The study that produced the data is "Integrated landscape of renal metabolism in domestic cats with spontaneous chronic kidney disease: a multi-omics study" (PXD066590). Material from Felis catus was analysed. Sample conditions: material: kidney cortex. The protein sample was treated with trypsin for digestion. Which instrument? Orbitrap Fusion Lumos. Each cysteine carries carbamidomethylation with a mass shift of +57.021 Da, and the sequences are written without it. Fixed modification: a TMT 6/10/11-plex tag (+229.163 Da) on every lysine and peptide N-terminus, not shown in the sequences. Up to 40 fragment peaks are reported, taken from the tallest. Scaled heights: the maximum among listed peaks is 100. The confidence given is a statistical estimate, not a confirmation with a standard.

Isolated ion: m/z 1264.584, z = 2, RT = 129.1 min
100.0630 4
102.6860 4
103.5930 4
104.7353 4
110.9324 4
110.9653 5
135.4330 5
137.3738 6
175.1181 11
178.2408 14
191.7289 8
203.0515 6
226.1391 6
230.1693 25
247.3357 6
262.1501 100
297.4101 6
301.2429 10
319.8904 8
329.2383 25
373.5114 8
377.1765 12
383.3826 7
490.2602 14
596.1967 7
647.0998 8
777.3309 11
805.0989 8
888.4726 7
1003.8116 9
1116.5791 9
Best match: VWTSGQVEEYDLDGDDIN[Deamidated]SR [fairly high]
Calculated mass: 2527.1553 Da; Intensity explained: 62%; Protein match: Aquaporin-1 (AQP1, A0ABI7XLC5); Organism: Felis catus; Precursor neutral mass: 2527.153 Da
Annotated peaks: 262.1501 y(2), 230.1693 whole tag, 329.2383 b(1), 490.2602 y(4), 377.1765 y(3), 175.1181 y(1), 777.3309 y(7), 301.2429 a(1), 1116.5791 b(8), 888.4726 b(6)